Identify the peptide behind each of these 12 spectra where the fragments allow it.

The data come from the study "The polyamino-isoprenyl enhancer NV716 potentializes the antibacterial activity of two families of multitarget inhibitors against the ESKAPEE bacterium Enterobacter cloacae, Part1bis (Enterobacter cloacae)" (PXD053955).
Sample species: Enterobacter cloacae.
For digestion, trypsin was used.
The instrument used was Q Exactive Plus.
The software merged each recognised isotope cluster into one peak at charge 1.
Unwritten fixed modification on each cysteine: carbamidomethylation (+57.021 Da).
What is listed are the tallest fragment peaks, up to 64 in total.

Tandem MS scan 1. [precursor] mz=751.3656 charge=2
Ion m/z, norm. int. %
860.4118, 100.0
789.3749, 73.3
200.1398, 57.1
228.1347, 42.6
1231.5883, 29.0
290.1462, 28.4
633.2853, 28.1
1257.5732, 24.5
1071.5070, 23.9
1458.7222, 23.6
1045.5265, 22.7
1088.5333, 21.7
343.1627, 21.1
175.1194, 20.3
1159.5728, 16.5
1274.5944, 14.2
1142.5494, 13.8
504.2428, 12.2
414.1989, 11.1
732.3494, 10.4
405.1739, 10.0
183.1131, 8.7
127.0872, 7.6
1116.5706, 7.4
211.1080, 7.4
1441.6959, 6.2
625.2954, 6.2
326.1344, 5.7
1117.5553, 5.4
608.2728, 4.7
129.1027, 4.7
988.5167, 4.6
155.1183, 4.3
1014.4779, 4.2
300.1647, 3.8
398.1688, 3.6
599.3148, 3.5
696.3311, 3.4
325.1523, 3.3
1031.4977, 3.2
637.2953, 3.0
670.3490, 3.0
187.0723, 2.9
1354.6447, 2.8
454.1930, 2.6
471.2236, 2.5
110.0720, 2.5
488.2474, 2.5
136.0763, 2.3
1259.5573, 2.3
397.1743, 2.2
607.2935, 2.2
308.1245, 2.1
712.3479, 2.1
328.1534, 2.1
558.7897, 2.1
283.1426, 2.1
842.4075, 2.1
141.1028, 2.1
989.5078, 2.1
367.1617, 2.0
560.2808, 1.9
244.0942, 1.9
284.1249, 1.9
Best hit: unknown

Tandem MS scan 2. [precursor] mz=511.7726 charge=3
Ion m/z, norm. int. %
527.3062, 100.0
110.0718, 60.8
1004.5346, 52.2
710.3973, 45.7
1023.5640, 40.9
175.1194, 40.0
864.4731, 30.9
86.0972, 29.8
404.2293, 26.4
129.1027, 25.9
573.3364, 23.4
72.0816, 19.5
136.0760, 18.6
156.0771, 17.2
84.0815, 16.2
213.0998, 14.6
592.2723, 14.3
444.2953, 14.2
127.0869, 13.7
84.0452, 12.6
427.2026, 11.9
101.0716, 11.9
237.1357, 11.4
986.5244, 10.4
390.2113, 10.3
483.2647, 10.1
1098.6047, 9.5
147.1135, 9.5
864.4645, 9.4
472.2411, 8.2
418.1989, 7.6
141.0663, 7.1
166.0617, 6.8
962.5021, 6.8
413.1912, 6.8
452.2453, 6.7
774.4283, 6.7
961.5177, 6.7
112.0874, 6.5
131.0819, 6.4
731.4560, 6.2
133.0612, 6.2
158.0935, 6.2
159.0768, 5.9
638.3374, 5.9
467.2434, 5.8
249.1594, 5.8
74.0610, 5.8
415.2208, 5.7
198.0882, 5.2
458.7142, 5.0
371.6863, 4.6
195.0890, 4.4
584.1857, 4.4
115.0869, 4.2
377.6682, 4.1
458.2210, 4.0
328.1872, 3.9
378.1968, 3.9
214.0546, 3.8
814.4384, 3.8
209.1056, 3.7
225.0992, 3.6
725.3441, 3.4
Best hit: none found

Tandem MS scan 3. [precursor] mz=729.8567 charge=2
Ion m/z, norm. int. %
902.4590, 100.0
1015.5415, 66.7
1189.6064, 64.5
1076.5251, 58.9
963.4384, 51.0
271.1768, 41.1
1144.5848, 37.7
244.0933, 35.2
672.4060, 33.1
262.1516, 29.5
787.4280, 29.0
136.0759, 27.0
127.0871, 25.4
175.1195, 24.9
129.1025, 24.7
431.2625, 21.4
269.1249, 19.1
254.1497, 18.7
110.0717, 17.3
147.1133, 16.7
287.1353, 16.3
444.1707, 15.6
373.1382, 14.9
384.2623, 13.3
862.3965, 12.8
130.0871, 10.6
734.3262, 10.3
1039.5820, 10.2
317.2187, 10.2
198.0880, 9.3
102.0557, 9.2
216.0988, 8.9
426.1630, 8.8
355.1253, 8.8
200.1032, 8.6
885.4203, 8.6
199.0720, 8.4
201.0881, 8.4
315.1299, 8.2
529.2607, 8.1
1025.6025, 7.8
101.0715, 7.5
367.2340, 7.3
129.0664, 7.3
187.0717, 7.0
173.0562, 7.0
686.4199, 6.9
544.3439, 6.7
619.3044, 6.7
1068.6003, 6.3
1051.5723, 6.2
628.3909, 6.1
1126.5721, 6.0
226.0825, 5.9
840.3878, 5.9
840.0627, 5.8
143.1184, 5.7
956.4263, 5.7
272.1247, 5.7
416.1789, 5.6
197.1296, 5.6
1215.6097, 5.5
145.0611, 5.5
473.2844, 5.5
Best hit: no peptide assigned

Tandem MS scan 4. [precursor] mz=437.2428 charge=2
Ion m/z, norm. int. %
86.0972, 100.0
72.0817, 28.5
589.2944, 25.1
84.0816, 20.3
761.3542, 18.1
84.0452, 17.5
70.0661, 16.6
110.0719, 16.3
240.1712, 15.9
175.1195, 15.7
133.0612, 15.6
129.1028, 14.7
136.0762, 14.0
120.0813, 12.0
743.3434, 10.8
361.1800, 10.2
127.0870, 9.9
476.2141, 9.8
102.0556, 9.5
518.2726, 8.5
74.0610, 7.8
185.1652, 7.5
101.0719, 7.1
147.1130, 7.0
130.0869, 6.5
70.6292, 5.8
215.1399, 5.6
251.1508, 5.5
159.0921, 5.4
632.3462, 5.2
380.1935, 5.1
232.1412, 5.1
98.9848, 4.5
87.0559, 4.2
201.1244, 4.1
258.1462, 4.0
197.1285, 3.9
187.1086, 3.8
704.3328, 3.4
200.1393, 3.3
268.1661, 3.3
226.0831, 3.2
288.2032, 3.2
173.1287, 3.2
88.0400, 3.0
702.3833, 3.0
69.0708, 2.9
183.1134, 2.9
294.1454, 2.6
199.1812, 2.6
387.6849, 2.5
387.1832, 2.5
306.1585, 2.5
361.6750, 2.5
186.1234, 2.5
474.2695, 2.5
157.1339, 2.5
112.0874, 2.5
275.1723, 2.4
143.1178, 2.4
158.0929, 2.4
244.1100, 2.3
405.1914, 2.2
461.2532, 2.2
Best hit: unassigned

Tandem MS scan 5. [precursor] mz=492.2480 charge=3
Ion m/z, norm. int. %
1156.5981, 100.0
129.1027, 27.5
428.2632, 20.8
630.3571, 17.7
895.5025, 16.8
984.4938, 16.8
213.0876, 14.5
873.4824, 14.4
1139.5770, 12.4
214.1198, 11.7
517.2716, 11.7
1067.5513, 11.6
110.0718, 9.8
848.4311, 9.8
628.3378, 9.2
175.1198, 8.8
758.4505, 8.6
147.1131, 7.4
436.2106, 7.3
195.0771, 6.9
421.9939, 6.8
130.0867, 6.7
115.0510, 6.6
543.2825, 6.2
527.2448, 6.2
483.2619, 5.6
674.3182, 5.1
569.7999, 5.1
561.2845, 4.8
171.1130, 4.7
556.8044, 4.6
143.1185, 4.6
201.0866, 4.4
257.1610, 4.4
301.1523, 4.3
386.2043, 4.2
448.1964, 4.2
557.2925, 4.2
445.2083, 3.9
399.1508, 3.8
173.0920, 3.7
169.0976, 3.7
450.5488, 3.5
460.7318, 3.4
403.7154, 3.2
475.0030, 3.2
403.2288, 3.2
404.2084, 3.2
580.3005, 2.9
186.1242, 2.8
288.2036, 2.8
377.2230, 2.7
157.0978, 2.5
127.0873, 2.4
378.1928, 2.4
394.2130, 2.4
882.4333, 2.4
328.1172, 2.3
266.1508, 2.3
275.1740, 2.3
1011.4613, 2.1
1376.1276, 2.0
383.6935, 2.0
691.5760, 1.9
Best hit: unassigned

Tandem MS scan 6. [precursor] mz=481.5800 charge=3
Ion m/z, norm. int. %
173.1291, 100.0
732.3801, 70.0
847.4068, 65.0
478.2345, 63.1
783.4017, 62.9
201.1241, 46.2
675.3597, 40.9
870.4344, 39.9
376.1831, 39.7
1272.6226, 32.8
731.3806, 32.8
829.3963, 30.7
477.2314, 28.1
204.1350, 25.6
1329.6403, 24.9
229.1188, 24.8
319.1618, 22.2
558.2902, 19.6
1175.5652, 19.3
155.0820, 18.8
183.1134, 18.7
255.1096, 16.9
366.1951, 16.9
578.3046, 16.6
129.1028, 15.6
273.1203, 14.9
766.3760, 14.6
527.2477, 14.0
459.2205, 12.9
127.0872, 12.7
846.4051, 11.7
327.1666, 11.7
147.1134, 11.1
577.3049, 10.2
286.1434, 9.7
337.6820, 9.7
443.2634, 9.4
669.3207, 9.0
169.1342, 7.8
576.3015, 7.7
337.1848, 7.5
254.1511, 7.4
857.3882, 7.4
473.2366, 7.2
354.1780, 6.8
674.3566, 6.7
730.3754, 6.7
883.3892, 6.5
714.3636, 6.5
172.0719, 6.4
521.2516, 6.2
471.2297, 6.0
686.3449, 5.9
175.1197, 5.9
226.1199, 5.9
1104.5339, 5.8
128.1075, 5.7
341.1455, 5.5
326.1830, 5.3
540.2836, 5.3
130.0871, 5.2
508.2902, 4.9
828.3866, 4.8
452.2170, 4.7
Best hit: none found

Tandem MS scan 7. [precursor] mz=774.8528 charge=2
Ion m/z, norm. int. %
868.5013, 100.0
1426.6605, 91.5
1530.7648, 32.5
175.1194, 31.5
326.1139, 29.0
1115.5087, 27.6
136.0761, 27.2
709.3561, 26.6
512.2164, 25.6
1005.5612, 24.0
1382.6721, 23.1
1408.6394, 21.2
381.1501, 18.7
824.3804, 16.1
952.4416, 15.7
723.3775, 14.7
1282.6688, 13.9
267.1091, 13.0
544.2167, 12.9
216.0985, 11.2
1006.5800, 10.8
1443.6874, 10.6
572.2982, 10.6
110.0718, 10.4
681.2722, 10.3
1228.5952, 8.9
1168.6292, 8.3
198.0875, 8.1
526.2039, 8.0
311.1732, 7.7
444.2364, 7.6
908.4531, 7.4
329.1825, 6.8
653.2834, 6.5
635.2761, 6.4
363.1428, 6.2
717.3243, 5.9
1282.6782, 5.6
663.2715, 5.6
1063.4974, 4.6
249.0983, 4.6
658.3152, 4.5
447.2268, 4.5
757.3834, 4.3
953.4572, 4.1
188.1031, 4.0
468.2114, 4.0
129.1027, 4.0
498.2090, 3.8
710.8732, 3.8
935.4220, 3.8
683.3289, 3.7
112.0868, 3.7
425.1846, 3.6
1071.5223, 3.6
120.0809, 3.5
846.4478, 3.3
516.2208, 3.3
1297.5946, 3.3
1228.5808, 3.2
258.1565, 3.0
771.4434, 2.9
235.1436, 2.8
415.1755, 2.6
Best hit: no peptide assigned

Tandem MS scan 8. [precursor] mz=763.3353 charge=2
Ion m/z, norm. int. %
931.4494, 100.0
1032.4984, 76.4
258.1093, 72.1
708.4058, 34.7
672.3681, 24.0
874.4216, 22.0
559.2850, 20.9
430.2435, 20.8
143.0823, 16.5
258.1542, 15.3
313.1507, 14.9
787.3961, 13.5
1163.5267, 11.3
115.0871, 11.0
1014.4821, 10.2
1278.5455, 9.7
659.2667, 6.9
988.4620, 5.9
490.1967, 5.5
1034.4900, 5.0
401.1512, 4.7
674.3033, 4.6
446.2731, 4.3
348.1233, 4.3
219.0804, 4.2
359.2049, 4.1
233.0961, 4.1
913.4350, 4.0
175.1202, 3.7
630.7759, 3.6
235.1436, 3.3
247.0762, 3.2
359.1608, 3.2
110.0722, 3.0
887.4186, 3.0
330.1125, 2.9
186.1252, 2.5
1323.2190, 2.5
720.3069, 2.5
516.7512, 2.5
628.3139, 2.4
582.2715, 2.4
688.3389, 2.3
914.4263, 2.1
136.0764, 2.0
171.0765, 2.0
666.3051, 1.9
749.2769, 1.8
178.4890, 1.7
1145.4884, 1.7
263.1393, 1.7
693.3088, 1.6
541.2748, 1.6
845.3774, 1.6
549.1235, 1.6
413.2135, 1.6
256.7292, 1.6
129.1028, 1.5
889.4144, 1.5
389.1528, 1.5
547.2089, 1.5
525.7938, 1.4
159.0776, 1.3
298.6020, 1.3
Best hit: no confident match

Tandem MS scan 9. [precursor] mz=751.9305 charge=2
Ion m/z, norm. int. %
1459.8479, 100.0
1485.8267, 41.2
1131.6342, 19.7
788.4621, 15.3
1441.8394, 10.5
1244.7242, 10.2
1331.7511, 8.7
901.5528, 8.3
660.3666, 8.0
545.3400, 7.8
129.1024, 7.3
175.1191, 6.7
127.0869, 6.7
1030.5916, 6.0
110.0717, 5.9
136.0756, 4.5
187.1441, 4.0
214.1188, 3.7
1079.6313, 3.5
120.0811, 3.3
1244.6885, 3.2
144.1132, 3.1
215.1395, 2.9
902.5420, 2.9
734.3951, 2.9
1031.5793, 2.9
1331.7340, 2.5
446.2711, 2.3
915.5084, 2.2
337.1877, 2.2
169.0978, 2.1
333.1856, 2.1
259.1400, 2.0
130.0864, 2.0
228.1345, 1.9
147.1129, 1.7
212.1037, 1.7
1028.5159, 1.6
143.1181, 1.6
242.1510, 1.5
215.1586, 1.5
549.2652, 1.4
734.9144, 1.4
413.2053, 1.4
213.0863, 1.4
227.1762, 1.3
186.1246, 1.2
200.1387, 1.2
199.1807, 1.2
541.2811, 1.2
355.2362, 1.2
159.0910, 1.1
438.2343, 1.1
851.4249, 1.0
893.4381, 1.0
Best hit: unidentified

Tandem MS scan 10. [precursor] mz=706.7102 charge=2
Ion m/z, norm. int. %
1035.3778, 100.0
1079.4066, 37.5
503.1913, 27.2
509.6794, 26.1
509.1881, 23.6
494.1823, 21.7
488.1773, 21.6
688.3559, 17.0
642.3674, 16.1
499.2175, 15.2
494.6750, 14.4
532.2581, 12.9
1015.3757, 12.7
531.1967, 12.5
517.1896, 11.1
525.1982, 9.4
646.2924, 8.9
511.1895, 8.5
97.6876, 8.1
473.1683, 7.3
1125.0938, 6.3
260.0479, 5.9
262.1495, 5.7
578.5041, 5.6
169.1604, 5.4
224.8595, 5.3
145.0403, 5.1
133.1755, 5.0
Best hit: unknown

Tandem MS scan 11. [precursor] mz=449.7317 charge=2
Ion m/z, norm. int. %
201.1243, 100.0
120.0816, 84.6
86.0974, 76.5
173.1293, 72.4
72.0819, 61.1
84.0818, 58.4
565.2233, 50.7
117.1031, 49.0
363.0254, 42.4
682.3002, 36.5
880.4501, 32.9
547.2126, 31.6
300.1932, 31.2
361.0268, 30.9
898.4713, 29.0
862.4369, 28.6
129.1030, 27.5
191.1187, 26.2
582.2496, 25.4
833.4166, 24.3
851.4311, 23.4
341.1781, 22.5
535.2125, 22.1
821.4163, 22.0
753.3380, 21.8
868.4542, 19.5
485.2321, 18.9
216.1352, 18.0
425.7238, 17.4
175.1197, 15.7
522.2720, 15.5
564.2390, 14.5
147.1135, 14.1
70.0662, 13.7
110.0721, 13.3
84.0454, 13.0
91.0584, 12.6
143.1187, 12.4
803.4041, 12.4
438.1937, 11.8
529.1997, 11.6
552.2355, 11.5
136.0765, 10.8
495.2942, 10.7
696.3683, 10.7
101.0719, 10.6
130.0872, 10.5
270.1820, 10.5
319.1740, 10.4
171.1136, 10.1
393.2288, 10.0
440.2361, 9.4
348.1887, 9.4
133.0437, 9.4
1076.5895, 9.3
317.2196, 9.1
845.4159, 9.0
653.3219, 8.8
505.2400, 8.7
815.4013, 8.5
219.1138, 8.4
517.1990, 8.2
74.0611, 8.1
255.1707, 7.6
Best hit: unidentified

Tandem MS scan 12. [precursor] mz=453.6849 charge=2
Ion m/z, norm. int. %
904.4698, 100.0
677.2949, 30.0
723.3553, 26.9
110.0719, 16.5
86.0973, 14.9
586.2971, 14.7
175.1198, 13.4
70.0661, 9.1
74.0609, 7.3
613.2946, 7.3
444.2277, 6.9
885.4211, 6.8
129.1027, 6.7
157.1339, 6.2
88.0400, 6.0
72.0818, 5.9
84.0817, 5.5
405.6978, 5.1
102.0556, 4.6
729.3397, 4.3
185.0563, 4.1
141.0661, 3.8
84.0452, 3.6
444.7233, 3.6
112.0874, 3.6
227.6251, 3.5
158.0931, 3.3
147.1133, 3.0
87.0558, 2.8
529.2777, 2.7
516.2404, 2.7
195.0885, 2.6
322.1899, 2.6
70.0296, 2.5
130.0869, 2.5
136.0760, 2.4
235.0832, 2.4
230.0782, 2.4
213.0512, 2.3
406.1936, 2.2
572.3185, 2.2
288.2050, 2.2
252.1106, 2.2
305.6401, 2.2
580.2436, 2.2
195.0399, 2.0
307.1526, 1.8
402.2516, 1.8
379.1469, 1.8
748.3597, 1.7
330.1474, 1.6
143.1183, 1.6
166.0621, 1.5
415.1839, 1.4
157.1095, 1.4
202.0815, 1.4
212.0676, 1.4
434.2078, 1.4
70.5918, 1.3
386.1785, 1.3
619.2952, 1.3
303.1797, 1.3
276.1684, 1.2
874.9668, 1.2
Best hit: DNPEM[Oxidation]ER [40%]; else other [60%]
Fragment assignments: 70.0661 [P immonium] | 84.0452 [E-H2O immonium] | 87.0558 [N immonium] | 88.0400 [a1] | 102.0556 [E immonium] | 112.0874 [R-NH3 immonium] | 157.1095 [y1-H2O] | 158.0931 [y1-NH3] | 175.1198 [y1] | 202.0815 [a2] | 212.0676 [b2-H2O] | 213.0512 [b2-NH3] | 230.0782 [b2] | 330.1474 [y5-H2O++] | 516.2404 [y4-CH4SO] | 580.2436 [y4] | 613.2946 [y5-CH4SO] | 677.2949 [y5]